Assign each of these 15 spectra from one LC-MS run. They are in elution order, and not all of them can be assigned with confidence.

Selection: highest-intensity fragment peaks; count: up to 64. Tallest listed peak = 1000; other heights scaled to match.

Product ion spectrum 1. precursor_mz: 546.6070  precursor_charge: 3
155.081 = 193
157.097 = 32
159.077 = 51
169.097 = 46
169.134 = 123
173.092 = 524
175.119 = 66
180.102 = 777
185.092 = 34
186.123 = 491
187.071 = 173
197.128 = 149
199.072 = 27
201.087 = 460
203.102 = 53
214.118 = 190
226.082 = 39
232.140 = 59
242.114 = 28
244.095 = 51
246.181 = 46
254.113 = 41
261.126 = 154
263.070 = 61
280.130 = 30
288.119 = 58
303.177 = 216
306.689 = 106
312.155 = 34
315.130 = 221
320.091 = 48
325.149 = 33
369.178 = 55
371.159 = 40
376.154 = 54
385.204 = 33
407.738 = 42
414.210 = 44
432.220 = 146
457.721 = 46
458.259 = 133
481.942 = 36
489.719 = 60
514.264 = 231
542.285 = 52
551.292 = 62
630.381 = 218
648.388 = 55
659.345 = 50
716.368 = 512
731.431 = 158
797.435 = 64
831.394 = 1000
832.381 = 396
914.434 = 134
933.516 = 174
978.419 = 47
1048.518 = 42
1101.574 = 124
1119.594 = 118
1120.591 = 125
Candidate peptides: unidentified
Precursor neutral mass: 1636.799 Da
Part of the spectrum fits: LM[+15.9949]DGLNEAGR (2+), giving 175.119: y1, 232.140: y2, 261.126: b2, 303.177: y3, 376.154: b3, 432.220: y4, 659.345: y6, 716.368: y7, 831.394: y8

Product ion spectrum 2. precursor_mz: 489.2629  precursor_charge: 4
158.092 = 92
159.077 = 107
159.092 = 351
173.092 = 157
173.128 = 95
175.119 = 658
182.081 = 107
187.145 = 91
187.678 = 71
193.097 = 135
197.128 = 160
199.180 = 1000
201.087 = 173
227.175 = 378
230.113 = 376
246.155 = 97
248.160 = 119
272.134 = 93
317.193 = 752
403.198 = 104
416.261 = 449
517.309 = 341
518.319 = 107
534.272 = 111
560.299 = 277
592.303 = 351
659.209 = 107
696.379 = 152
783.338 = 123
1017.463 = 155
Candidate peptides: unknown
Precursor neutral mass: 1953.022 Da

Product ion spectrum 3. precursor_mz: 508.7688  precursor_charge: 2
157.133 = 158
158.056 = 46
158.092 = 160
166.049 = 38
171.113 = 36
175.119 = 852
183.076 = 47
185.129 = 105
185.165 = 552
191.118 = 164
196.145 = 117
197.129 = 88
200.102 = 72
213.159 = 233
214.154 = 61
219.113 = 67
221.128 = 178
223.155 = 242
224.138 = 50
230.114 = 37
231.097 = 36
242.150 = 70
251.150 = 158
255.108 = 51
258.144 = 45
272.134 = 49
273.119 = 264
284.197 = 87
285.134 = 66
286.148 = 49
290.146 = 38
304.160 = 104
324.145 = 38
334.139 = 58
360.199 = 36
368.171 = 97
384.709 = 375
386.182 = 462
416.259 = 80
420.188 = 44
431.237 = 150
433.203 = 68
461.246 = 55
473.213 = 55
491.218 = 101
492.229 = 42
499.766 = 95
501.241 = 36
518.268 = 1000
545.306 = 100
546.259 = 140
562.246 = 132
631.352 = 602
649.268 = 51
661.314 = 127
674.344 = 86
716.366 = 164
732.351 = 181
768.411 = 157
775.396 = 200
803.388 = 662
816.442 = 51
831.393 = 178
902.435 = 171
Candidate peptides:
* TFHIGGAASR, likely, 80%
Precursor neutral mass: 1015.523 Da
Assigned peaks:
157.133 = 158 = unknown
158.056 = 46 = unknown
158.092 = 160 = y1-NH3
166.049 = 38 = unknown
171.113 = 36 = IG internal
175.119 = 852 = y1
183.076 = 47 = unknown
185.129 = 105 = unknown
185.165 = 552 = unknown
191.118 = 164 = unknown
196.145 = 117 = unknown
197.129 = 88 = unknown
200.102 = 72 = GAA internal
213.159 = 233 = unknown
214.154 = 61 = unknown
219.113 = 67 = unknown
221.128 = 178 = a2
223.155 = 242 = HI-CO internal
224.138 = 50 = unknown
230.114 = 37 = AAS internal
231.097 = 36 = unknown
242.150 = 70 = unknown
251.150 = 158 = HI internal
255.108 = 51 = unknown
258.144 = 45 = unknown
272.134 = 49 = unknown
273.119 = 264 = unknown
284.197 = 87 = unknown
285.134 = 66 = FH internal
286.148 = 49 = unknown
290.146 = 38 = unknown
304.160 = 104 = unknown
324.145 = 38 = unknown
334.139 = 58 = unknown
360.199 = 36 = unknown
368.171 = 97 = b3-H2O
384.709 = 375 = y8 2+
386.182 = 462 = b3
416.259 = 80 = unknown
420.188 = 44 = unknown
431.237 = 150 = unknown
433.203 = 68 = unknown
461.246 = 55 = y5
473.213 = 55 = unknown
491.218 = 101 = unknown
492.229 = 42 = unknown
499.766 = 95 = precursor-H2O 2+
501.241 = 36 = y6-NH3
518.268 = 1000 = y6
545.306 = 100 = unknown
546.259 = 140 = unknown
562.246 = 132 = unknown
631.352 = 602 = y7
649.268 = 51 = unknown
661.314 = 127 = unknown
674.344 = 86 = unknown
716.366 = 164 = unknown
732.351 = 181 = unknown
768.411 = 157 = y8
775.396 = 200 = unknown
803.388 = 662 = unknown
816.442 = 51 = unknown
831.393 = 178 = unknown
902.435 = 171 = unknown
Further peaks fit a co-eluting peptide: LVAAVEEER (2+), giving 213.159: b2, 284.197: b3, 304.160: y2, 433.203: y3, 562.246: y4, 661.314: y5, 732.351: y6, 803.388: y7

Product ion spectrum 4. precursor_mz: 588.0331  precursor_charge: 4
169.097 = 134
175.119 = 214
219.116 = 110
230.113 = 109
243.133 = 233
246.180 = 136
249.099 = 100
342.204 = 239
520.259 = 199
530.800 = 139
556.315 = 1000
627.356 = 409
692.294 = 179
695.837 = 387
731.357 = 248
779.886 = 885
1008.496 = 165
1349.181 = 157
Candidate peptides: unassigned
Precursor neutral mass: 2348.103 Da

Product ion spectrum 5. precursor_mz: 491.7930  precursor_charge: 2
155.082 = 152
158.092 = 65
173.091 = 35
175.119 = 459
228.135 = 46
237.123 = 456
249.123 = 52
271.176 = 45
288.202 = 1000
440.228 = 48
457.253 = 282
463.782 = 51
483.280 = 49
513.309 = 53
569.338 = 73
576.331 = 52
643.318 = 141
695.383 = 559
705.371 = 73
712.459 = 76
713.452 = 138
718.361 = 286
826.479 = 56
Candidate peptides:
* RPVNLDLR, likely, 65%
Precursor neutral mass: 981.571 Da
Assigned peaks:
155.082 = 152 = unknown
158.092 = 65 = y1-NH3
173.091 = 35 = unknown
175.119 = 459 = y1
228.135 = 46 = NL internal
237.123 = 456 = unknown
249.123 = 52 = unknown
271.176 = 45 = y2-NH3
288.202 = 1000 = y2
440.228 = 48 = unknown
457.253 = 282 = unknown
463.782 = 51 = unknown
483.280 = 49 = precursor-NH3 2+
513.309 = 53 = unknown
569.338 = 73 = unknown
576.331 = 52 = unknown
643.318 = 141 = unknown
695.383 = 559 = b6
705.371 = 73 = unknown
712.459 = 76 = unknown
713.452 = 138 = unknown
718.361 = 286 = unknown
826.479 = 56 = y7

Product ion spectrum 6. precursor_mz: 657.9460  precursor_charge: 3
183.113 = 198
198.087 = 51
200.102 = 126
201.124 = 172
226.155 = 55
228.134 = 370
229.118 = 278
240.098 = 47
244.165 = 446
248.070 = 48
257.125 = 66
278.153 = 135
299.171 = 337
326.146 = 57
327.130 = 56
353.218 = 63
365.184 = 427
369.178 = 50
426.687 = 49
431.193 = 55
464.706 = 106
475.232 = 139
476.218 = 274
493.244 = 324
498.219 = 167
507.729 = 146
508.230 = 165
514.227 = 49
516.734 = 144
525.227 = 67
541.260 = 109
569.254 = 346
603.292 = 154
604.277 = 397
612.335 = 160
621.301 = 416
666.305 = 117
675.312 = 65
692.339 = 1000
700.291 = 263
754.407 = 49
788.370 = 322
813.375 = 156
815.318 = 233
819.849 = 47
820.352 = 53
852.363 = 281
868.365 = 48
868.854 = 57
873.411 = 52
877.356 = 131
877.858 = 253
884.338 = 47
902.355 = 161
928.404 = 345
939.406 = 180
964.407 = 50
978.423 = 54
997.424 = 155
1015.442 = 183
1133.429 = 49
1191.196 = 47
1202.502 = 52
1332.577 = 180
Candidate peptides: unidentified
Precursor neutral mass: 1970.816 Da

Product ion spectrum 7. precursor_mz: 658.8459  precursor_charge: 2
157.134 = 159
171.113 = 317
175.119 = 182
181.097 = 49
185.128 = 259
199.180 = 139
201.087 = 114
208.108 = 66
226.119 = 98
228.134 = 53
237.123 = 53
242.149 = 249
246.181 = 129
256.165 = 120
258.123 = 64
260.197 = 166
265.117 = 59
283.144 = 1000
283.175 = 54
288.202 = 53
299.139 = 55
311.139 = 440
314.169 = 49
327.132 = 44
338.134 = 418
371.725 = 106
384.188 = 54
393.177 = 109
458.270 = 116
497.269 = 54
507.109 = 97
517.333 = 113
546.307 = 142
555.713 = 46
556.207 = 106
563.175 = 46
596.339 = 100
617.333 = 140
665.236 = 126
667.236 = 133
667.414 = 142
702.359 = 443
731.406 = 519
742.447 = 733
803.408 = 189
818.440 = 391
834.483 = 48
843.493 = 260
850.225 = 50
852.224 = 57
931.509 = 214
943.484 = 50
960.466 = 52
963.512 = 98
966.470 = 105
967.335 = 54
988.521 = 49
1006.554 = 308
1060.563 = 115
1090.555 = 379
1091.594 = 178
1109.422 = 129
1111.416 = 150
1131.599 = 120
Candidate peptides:
* FYYTPQGTLVK, likely, 70%
Precursor neutral mass: 1315.677 Da
Assigned peaks:
157.134 = 159 = unknown
171.113 = 317 = unknown
175.119 = 182 = unknown
181.097 = 49 = unknown
185.128 = 259 = unknown
199.180 = 139 = unknown
201.087 = 114 = unknown
208.108 = 66 = unknown
226.119 = 98 = unknown
228.134 = 53 = unknown
237.123 = 53 = unknown
242.149 = 249 = unknown
246.181 = 129 = y2
256.165 = 120 = unknown
258.123 = 64 = unknown
260.197 = 166 = unknown
265.117 = 59 = unknown
283.144 = 1000 = a2
283.175 = 54 = unknown
288.202 = 53 = unknown
299.139 = 55 = unknown
311.139 = 440 = b2
314.169 = 49 = unknown
327.132 = 44 = unknown
338.134 = 418 = unknown
371.725 = 106 = y7 2+
384.188 = 54 = TPQG internal
393.177 = 109 = unknown
458.270 = 116 = unknown
497.269 = 54 = PQGTL internal
507.109 = 97 = unknown
517.333 = 113 = y5
546.307 = 142 = unknown
555.713 = 46 = unknown
556.207 = 106 = unknown
563.175 = 46 = unknown
596.339 = 100 = PQGTLV internal
617.333 = 140 = unknown
665.236 = 126 = unknown
667.236 = 133 = unknown
667.414 = 142 = unknown
702.359 = 443 = unknown
731.406 = 519 = unknown
742.447 = 733 = y7
803.408 = 189 = unknown
818.440 = 391 = unknown
834.483 = 48 = unknown
843.493 = 260 = y8
850.225 = 50 = unknown
852.224 = 57 = unknown
931.509 = 214 = unknown
943.484 = 50 = unknown
960.466 = 52 = unknown
963.512 = 98 = unknown
966.470 = 105 = unknown
967.335 = 54 = unknown
988.521 = 49 = unknown
1006.554 = 308 = y9
1060.563 = 115 = unknown
1090.555 = 379 = unknown
1091.594 = 178 = unknown
1109.422 = 129 = unknown
1111.416 = 150 = unknown
1131.599 = 120 = unknown

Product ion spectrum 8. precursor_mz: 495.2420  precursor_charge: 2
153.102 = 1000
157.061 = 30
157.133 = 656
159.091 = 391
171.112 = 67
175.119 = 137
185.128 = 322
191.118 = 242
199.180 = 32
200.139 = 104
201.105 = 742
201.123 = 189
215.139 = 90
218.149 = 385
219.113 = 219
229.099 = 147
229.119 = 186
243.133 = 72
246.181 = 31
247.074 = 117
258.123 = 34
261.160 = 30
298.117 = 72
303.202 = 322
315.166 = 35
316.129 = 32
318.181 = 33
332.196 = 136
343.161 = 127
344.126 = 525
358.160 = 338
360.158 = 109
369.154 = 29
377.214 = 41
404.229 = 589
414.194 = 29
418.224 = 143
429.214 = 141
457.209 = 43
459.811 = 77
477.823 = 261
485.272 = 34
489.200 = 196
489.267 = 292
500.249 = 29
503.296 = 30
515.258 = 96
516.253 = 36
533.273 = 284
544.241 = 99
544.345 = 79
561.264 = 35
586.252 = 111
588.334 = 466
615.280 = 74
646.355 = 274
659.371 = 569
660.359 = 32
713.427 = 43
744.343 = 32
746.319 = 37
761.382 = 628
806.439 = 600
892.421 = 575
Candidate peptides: no reliable match
Precursor neutral mass: 988.469 Da
Part of the spectrum fits: ALFAVADGVK (2+), giving 185.128: b2, 246.181: y2, 303.202: y3, 332.196: b3, 489.267: y5, 588.334: y6, 659.371: y7, 806.439: y8

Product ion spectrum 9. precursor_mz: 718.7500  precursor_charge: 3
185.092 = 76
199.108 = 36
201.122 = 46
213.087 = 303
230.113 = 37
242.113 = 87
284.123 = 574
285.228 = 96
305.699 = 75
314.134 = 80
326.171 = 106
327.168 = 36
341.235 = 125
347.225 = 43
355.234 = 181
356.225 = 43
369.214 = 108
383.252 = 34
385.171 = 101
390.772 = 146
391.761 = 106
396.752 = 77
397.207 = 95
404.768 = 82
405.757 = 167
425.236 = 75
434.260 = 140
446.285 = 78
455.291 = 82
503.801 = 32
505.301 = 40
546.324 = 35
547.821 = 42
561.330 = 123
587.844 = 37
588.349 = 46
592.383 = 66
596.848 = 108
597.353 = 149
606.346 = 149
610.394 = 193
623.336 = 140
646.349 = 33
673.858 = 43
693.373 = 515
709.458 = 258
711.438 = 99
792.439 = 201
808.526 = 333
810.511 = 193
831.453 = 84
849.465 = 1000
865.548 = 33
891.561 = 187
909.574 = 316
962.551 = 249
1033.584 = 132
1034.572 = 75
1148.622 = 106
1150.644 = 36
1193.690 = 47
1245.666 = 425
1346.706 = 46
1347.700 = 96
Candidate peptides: unidentified
Precursor neutral mass: 2153.228 Da

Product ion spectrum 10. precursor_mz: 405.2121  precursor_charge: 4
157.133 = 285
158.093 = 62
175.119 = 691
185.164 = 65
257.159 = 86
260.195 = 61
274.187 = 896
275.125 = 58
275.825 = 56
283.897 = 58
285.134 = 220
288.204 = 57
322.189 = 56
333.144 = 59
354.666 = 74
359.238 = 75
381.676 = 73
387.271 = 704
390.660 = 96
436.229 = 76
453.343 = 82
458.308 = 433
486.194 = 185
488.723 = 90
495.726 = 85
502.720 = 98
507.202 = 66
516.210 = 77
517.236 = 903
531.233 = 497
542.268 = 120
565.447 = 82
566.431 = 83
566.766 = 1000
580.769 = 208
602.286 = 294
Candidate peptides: no confident match
Precursor neutral mass: 1616.819 Da

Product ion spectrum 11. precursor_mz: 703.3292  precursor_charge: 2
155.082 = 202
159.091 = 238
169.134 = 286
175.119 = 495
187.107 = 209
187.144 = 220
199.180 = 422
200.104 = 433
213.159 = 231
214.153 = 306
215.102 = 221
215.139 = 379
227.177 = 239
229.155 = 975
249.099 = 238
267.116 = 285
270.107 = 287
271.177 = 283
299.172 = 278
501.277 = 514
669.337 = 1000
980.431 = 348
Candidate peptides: unassigned
Precursor neutral mass: 1404.644 Da

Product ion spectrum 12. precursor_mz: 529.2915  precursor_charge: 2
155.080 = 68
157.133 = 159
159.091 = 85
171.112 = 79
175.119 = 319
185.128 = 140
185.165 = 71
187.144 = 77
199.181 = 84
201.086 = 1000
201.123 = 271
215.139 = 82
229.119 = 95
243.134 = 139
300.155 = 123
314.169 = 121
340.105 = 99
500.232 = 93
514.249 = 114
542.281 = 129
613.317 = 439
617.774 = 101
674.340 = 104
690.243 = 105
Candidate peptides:
* ELADALRNR, toss-up, 50%
* IAEVEALIEA, long shot, 20%
More than one sequence is compatible with the scan.
Precursor neutral mass: 1056.568 Da
Assigned peaks (best match):
155.080 = 68 = unknown
157.133 = 159 = unknown
159.091 = 85 = unknown
171.112 = 79 = unknown
175.119 = 319 = y1
185.128 = 140 = unknown
185.165 = 71 = unknown
187.144 = 77 = unknown
199.181 = 84 = unknown
201.086 = 1000 = unknown
201.123 = 271 = unknown
215.139 = 82 = a2
229.119 = 95 = unknown
243.134 = 139 = b2
300.155 = 123 = LAD internal
314.169 = 121 = b3
340.105 = 99 = unknown
500.232 = 93 = b5
514.249 = 114 = unknown
542.281 = 129 = unknown
613.317 = 439 = b6
617.774 = 101 = unknown
674.340 = 104 = unknown
690.243 = 105 = unknown

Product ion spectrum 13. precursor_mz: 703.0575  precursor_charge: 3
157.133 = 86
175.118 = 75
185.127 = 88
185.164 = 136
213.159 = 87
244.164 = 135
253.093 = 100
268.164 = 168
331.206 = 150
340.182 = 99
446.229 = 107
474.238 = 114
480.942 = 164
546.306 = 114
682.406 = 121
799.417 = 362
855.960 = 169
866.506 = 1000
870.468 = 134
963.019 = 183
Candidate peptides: unknown
Precursor neutral mass: 2106.151 Da

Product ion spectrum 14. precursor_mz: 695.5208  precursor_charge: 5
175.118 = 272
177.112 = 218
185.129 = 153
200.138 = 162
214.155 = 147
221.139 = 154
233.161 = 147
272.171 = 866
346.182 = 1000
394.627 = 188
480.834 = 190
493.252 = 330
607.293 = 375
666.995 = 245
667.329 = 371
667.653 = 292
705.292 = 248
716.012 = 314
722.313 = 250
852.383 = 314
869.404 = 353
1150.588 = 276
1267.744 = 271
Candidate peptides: unassigned
Precursor neutral mass: 3472.568 Da

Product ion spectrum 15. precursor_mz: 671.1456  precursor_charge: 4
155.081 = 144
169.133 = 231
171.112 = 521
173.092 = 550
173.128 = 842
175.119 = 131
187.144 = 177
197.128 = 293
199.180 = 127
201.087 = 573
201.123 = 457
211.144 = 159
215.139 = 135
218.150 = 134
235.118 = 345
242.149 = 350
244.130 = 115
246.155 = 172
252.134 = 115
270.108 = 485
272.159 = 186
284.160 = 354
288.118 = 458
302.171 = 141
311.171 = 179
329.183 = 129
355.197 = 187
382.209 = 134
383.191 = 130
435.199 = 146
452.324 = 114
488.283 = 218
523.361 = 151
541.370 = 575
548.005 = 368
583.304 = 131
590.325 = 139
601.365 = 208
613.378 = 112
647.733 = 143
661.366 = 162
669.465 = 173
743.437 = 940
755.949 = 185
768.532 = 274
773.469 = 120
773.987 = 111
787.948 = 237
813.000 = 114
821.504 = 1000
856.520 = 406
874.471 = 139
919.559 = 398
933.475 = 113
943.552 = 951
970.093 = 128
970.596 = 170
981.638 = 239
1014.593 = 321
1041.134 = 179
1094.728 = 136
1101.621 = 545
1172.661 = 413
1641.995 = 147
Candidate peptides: no reliable match
Precursor neutral mass: 2680.553 Da

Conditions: The sample was sourced from Pseudomonas aeruginosa PAO1. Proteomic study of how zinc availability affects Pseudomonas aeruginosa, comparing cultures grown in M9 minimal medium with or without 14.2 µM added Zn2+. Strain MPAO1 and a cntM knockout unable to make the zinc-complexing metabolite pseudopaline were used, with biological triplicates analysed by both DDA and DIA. Sample conditions: material: cells; medium: M9 minimal medium; time: 16 h (mid-log phase). Digestion: trypsin. MS used: Q Exactive.